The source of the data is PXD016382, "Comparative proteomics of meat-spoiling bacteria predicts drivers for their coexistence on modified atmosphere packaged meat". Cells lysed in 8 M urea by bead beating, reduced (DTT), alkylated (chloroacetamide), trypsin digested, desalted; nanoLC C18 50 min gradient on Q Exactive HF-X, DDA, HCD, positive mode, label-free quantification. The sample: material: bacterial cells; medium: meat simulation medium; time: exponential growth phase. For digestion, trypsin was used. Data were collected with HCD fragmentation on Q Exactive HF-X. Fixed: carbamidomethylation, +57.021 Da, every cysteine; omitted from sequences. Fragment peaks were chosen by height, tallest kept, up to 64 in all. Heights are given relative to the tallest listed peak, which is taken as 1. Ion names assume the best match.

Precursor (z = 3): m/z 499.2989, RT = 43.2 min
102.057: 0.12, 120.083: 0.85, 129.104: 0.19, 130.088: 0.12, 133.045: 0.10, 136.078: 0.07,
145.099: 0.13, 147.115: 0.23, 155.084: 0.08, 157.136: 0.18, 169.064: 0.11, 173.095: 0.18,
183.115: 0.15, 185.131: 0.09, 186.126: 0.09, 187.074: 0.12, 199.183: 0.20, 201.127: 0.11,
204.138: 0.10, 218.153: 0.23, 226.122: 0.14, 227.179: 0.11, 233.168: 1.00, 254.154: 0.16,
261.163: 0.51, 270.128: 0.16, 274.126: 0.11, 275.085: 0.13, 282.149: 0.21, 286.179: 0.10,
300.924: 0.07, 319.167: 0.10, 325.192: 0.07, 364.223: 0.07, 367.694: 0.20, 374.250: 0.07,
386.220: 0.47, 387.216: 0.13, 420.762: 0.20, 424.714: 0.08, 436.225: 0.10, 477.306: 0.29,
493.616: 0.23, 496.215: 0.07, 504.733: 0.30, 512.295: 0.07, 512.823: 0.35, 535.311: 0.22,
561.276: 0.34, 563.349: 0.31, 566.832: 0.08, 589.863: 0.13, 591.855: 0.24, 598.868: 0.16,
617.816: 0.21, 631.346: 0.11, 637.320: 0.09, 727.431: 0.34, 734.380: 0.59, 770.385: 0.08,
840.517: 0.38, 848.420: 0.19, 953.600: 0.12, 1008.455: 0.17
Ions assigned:
* 147.115 = y1 +K
* 204.138 = y2 +G
* 727.431 = y7
* 364.223 = y7^2
* 840.517 = y8 +I
* 420.762 = y8^2
* 953.600 = y9 +I
* 477.306 = y9^2
* 512.823 = y10^2 +A
* 563.349 = y11^2 +T
* 598.868 = y12^2 +A
* 187.074 = b2 +EG
* 129.104 = y1-18
* 130.088 = y1-17
* 186.126 = y2-18
* 286.179 = y3-17
* 589.863 = y12-18^2
* 169.064 = b2-18
* 282.149 = b3-18
* 102.057 = a1
Shortlist:
1. EGLATAIIGRPNVGK - 0.99
Modified residues: none
Formula: C65H114N20O20
Monoisotopic mass: 1494.8518 Da
Precursor mass error: +15.4 ppm
Cleavages seen: 9 of 14
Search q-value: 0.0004
Observed mass: 1494.875 Da
Looks chimeric with: LFILCNPHNPGGR, 3+, precursor 498.93. Ions: b2 261.163, b3 374.250, y4 386.220, y7 734.380, y8 848.420, y9 1008.455